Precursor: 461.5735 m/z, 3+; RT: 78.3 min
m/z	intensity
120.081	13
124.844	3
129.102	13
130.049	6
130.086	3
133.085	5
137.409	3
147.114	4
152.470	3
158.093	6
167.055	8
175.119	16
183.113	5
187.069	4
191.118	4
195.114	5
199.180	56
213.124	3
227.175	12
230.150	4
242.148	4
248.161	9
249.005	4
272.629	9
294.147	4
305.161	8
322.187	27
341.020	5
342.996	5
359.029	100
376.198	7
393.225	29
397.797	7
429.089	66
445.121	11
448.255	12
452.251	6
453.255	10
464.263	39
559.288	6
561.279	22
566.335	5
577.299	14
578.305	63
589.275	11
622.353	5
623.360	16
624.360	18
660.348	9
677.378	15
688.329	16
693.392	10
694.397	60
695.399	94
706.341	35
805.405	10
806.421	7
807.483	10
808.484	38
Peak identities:
578.31 y_5
464.26 y_4
706.34 b_6
393.23 y_3
322.19 y_2
561.28 y_5-NH3
175.12 y_1
688.33 b_6-H2O
677.38 y_6
577.30 b_5
120.08 F immonium
448.26 b_4
805.41 b_7
660.35 y_6-NH3
305.16 y_2-NH3
806.42 y_7
376.20 y_3-NH3
158.09 y_1-NH3
559.29 b_5-H2O
230.15 b_2
213.12 b_2-NH3
Top hit: KTFAEEVNAAFR
Estimated confidence: secure, 99%
Could also be: nothing close
Modified residues: none
Theoretical neutral mass: 1381.6990 Da
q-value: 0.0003

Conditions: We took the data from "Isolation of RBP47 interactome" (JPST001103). The material is from Arabidopsis thaliana. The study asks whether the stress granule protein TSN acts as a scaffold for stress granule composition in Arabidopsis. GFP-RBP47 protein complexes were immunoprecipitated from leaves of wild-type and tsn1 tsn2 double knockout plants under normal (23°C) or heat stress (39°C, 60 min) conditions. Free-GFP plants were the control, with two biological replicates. Conditions of this sample: material: leaf; extract: anti-GFP immunoprecipitate, on-bead tryptic digest. The peptides come from proteins digested with trypsin. Spectra were acquired on LTQ Orbitrap.